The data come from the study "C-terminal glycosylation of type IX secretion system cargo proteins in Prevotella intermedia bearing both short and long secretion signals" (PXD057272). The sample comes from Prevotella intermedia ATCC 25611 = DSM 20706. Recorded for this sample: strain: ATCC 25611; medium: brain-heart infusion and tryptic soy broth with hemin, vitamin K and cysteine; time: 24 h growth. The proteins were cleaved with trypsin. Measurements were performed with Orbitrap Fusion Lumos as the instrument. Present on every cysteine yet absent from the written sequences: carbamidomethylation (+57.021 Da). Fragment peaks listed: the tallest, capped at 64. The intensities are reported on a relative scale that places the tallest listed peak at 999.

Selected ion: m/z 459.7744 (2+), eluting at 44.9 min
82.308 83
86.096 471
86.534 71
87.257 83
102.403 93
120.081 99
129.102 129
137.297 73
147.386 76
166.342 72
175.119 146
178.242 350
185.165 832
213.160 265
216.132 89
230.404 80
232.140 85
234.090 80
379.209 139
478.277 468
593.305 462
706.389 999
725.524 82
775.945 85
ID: VLLDVFGR (confidence 99%)
PTMs: none
Elemental formula: C43H71N11O11
Monoisotopic mass: 917.5335 Da
Cleavages seen: 6 of 7
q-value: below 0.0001
Residues whose order the peaks leave open: V1-L2
Peak annotations: {"y6": 706.389, "a2": 185.165, "immonium L/I": 86.096, "y4": 478.277, "y5": 593.305, "b2": 213.160, "y1": 175.119, "y3": 379.209, "immonium F": 120.081, "y2": 232.140}